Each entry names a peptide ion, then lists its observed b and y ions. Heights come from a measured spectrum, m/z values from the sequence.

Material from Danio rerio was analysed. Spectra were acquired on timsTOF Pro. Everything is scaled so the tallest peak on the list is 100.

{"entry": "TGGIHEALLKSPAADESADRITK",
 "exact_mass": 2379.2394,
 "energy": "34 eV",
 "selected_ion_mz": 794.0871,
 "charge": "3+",
 "mz": [248.160, 329.182, 466.241, 517.346, 554.311, 595.283, 602.838, 632.373, 637.323, 638.356, 666.321, 673.875, 680.839, 703.410, 744.886, 779.405, 790.442, 795.910, 801.428, 857.970, 892.489, 893.489, 919.484, 958.010, 1010.508, 1020.584, 1026.540, 1034.511, 1067.050, 1107.616, 1117.574, 1176.585],
 "relInt": [69, 56, 13, 72, 54, 58, 43, 50, 11, 29, 38, 46, 34, 10, 90, 22, 89, 95, 27, 100, 23, 57, 22, 11, 29, 28, 47, 45, 52, 26, 33, 11],
 "label": ["y2", "b4", "b5", "y4", "b11(2+)", "b6", "b12(2+)", "y5", "y12(2+)", "b13(2+)", "b7", "b14(2+)", "y13(2+)", "y6", "y14(2+)", "b8", "y7", "b16(2+)", "y15(2+)", "y16(2+)", "b9", "y17(2+)", "y8", "y18(2+)", "b20(2+)", "b10", "y19(2+)", "y9", "b21(2+)", "b11", "b22(2+)", "y11"]}

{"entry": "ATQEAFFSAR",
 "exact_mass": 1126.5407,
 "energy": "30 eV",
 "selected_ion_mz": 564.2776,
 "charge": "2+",
 "mz": [246.156, 301.151, 333.188, 430.193, 480.257, 501.230, 627.325, 648.299, 698.362, 827.405, 955.463, 1056.511],
 "relInt": [12, 6, 35, 8, 44, 6, 66, 6, 100, 39, 33, 2],
 "label": ["y2", "b3", "y3", "b4", "y4", "b5", "y5", "b6", "y6", "y7", "y8", "y9"]}

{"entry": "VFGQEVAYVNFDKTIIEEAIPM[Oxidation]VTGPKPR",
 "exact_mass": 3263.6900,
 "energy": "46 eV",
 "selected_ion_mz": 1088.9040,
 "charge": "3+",
 "mz": [247.144, 272.172, 277.674, 304.166, 328.198, 400.267, 432.224, 497.319, 499.776, 554.341, 556.318, 561.267, 591.837, 655.389, 656.358, 660.335, 720.879, 731.372, 799.896, 833.963, 894.436, 901.492, 912.980, 948.535, 977.501, 993.504, 998.545, 1006.048, 1042.023, 1077.541, 1079.583, 1107.547, 1111.629, 1136.604, 1186.138, 1254.615, 1267.670, 1303.188, 1311.709, 1352.723, 1417.244],
 "relInt": [47, 79, 74, 45, 64, 37, 28, 39, 95, 84, 78, 97, 16, 41, 55, 28, 45, 71, 68, 12, 61, 47, 78, 30, 14, 100, 54, 25, 88, 57, 32, 57, 12, 66, 29, 12, 84, 17, 30, 62, 28],
 "label": ["b2", "y2", "y5(2+)", "b3", "y6(2+)", "y3", "b4", "y4", "y9(2+)", "y5", "y10(2+)", "b5", "y11(2+)", "y6", "y12(2+)", "b6", "y13(2+)", "b7", "b14(2+)", "y15(2+)", "b8", "y8", "b16(2+)", "y17(2+)", "b17(2+)", "b9", "y9", "y18(2+)", "b18(2+)", "b19(2+)", "y19(2+)", "b10", "y10", "y20(2+)", "y21(2+)", "b11", "y22(2+)", "y23(2+)", "y12", "y24(2+)", "y25(2+)"]}

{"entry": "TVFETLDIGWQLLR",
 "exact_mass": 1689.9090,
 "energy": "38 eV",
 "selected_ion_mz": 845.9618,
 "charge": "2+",
 "mz": [175.119, 288.203, 348.192, 401.287, 477.234, 529.346, 578.282, 691.366, 715.425, 772.446, 806.393, 885.531, 919.477, 976.499, 1000.557, 1113.641, 1214.689, 1343.732],
 "relInt": [11, 46, 25, 100, 98, 69, 37, 11, 11, 48, 58, 11, 33, 22, 81, 22, 74, 11],
 "label": ["y1", "y2", "b3", "y3", "b4", "y4", "b5", "b6", "y5", "y6", "b7", "y7", "b8", "b9", "y8", "y9", "y10", "y11"]}

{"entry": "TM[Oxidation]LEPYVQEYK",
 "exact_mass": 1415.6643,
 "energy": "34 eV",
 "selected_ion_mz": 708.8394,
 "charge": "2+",
 "mz": [249.090, 310.176, 362.174, 439.219, 491.217, 567.277, 588.270, 666.346, 751.333, 829.409, 850.401, 926.462, 1055.504, 1107.503, 1168.589],
 "relInt": [100, 47, 59, 22, 44, 16, 16, 28, 6, 13, 14, 53, 8, 28, 26],
 "label": ["b2", "y2", "b3", "y3", "b4", "y4", "b5", "y5", "b6", "y6", "b7", "y7", "y8", "b9", "y9"]}

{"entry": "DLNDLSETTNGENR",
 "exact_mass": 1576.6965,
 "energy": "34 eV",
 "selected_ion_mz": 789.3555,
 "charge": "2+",
 "mz": [229.118, 289.162, 343.161, 418.204, 458.188, 475.226, 571.272, 589.269, 658.304, 690.317, 787.347, 791.364, 888.395, 920.407, 989.442, 1007.439, 1120.523, 1235.550],
 "relInt": [28, 16, 50, 36, 100, 71, 41, 23, 35, 17, 35, 34, 21, 18, 30, 34, 18, 24],
 "label": ["b2", "y2", "b3", "y3", "b4", "y4", "b5", "y5", "b6", "y6", "b7", "y7", "b8", "y8", "b9", "y9", "y10", "y11"]}

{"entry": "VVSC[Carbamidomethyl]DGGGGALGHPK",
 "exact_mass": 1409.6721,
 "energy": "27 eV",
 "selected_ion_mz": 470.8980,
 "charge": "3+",
 "mz": [244.166, 276.169, 286.176, 311.687, 340.198, 368.709, 381.224, 397.219, 425.730, 438.246, 446.207, 483.244, 551.330, 561.234, 563.259, 584.264, 606.775, 618.255, 622.367, 656.309, 675.277, 679.389, 732.298, 736.410, 789.320, 793.432, 850.453, 860.357, 965.480],
 "relInt": [74, 24, 38, 29, 18, 27, 51, 26, 29, 100, 32, 34, 98, 6, 29, 30, 39, 25, 70, 23, 23, 74, 5, 62, 11, 13, 82, 12, 48],
 "label": ["y2", "y5(2+)", "b3", "y6(2+)", "y7(2+)", "y8(2+)", "y3", "y9(2+)", "y10(2+)", "y4", "b4", "y11(2+)", "y5", "b5", "y12(2+)", "b13(2+)", "y13(2+)", "b6", "y6", "y14(2+)", "b7", "y7", "b8", "y8", "b9", "y9", "y10", "b10", "y11"]}

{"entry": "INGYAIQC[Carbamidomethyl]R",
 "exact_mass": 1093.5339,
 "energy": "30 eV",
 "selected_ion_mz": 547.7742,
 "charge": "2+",
 "mz": [228.134, 285.156, 335.150, 448.219, 463.208, 519.256, 576.292, 647.329, 810.393, 867.414, 920.429, 981.457],
 "relInt": [40, 40, 22, 55, 72, 36, 65, 100, 43, 82, 22, 27],
 "label": ["b2", "b3", "y2", "b4", "y3", "b5", "y4", "y5", "y6", "y7", "b8", "y8"]}

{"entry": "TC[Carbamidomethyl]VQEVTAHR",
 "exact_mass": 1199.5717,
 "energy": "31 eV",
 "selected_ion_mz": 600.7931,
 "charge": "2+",
 "mz": [262.086, 312.178, 361.154, 383.215, 484.263, 583.331, 618.255, 712.374, 840.432, 889.408, 939.501],
 "relInt": [52, 47, 72, 100, 40, 41, 43, 83, 66, 38, 16],
 "label": ["b2", "y2", "b3", "y3", "y4", "y5", "b5", "y6", "y7", "b8", "y8"]}

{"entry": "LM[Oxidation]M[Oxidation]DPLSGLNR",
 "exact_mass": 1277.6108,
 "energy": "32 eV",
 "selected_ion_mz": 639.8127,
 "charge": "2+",
 "mz": [261.127, 289.162, 402.246, 408.162, 459.267, 523.189, 546.299, 620.242, 659.383, 733.326, 756.436, 820.358, 871.463, 1018.499, 1165.534],
 "relInt": [58, 12, 63, 25, 37, 88, 60, 47, 59, 33, 84, 36, 45, 100, 12],
 "label": ["b2", "y2", "y3", "b3", "y4", "b4", "y5", "b5", "y6", "b6", "y7", "b7", "y8", "y9", "y10"]}

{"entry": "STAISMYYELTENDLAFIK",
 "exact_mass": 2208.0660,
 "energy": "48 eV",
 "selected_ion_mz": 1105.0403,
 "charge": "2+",
 "mz": [373.208, 407.265, 460.240, 591.281, 591.386, 706.413, 820.456, 949.499, 1046.450, 1050.547, 1159.534, 1163.631],
 "relInt": [44, 46, 48, 100, 33, 44, 24, 28, 22, 10, 38, 54],
 "label": ["b4", "y3", "b5", "b6", "y5", "y6", "y7", "y8", "b9", "y9", "b10", "y10"]}

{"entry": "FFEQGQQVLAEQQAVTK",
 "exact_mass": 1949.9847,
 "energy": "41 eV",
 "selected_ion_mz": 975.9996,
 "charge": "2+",
 "mz": [248.160, 347.229, 418.266, 424.187, 546.325, 552.245, 609.267, 674.383, 737.325, 803.426, 865.384, 874.463, 964.452, 987.547, 1077.536, 1086.615, 1148.573, 1214.674, 1277.616, 1342.733, 1527.812],
 "relInt": [15, 52, 76, 30, 52, 45, 17, 65, 51, 66, 44, 77, 39, 63, 17, 27, 100, 31, 14, 31, 13],
 "label": ["y2", "y3", "y4", "b3", "y5", "b4", "b5", "y6", "b6", "y7", "b7", "y8", "b8", "y9", "b9", "y10", "b10", "y11", "b11", "y12", "y14"]}